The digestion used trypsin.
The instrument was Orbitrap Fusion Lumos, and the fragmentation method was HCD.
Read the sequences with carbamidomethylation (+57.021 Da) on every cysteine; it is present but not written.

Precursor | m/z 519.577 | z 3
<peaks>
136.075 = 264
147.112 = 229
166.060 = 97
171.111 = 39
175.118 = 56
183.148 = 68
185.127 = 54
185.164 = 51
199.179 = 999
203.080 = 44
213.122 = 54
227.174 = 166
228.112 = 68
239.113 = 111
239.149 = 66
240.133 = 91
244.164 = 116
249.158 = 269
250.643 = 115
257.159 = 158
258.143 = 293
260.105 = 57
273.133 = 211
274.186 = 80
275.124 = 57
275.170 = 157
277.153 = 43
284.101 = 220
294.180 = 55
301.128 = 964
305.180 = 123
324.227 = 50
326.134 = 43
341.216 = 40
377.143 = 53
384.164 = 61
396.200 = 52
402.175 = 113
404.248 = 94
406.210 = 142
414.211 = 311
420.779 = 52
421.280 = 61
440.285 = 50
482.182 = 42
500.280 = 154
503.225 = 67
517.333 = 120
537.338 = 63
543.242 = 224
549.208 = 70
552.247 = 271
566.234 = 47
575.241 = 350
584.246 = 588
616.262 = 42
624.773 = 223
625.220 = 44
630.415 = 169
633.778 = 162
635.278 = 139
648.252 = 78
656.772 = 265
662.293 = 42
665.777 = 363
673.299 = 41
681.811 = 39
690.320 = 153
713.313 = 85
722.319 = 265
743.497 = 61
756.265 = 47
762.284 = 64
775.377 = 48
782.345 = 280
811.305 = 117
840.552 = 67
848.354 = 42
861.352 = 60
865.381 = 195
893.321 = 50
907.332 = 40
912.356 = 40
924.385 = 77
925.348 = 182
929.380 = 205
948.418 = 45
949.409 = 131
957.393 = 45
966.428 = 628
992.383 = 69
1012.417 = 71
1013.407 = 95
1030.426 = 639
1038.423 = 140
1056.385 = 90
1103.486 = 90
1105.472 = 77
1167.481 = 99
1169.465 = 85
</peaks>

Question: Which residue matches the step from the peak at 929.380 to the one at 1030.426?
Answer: The difference is 101.046, which corresponds to threonine (T), residue mass 101.048.

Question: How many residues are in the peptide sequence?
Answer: Number of residues: 12.

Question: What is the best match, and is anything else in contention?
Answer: {"IIYHTM[Oxidation]FDNMQK": "confident, 99%"}

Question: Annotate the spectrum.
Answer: y1 at 147.11 | y2 at 275.17 | y3 at 406.21 | y5 at 635.28 | y6 at 782.35 | y7 at 929.38 | y8 at 1030.43 | y9 at 1167.48 | y9++ at 584.25 | y10++ at 665.78 | y11++ at 722.32 | b2 at 227.17 | b6 at 775.38 | y2-H2O at 257.16 | y2-NH3 at 258.14 | y4-NH3 at 503.23 | y7-CH4SO at 865.38 | y7-NH3 at 912.36 | y8-CH4SO at 966.43 | y8-H2O at 1012.42 | y8-NH3 at 1013.41 | y9-CH4SO at 1103.49 | y9-CH4SO++ at 552.25 | y9-H2O++ at 575.24 | y10-CH4SO++ at 633.78 | y10-H2O++ at 656.77 | y11-CH4SO++ at 690.32 | y11-H2O++ at 713.31 | a2 at 199.18 | internal HT at 239.11 | internal IY-CO at 249.16 | internal MQ at 260.11 | internal YH-CO at 273.13 | internal IY at 277.15 | internal YH at 301.13 | internal FDN at 377.14 | internal YHT-H2O at 384.16 | internal YHT at 402.18 | internal IYH at 414.21 | internal YHTM[Oxidation] at 549.21 | imm Y at 136.08

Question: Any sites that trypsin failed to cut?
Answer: Count: 0.

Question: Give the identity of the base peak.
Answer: m/z 199.179 corresponds to a2, i.e. the first 2 residues (II), charge 1+, minus CO.

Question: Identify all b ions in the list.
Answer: b2 and b6.